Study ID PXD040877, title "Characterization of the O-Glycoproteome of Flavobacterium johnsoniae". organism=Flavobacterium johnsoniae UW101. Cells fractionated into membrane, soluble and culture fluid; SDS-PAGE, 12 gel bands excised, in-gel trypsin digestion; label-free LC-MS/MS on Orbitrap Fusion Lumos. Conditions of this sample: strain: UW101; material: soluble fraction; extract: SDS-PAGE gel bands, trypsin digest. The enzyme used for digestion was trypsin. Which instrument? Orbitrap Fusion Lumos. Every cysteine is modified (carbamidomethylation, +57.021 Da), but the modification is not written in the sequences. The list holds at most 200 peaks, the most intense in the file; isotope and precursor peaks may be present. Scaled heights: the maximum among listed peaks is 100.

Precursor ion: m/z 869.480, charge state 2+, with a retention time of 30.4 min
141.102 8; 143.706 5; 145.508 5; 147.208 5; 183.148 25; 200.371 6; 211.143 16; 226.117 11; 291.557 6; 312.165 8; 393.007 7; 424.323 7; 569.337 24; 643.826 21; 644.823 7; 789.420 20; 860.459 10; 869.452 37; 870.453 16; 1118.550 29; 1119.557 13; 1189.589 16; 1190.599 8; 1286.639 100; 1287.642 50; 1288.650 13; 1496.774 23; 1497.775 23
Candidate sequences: {"KIPIPAGSNAGYPLSPR": "very likely"}
Molecular formula: C79H128N22O22
Monoisotopic mass: 1736.9574 Da
Explained intensity: 77%
Backbone bonds with an ion: 7 of 16
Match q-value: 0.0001
Neutral mass: 1736.945 Da
Ion assignments:
| m/z | ion |
|---|---|
| 183.148 | internal-IP-CO |
| 211.143 | internal-IP |
| 226.117 | internal-PAG |
| 569.337 | y(5) |
| 643.826 | y(13)^2 |
| 789.420 | y(7) |
| 860.459 | y(8) |
| 1118.550 | y(11) |
| 1119.557 | y(11)+i |
| 1189.589 | y(12) |
| 1190.599 | y(12)+i |
| 1286.639 | y(13) |
| 1287.642 | y(13)+i |
| 1288.650 | y(13)+2i |
| 1496.774 | y(15) |
| 1497.775 | y(15)+i |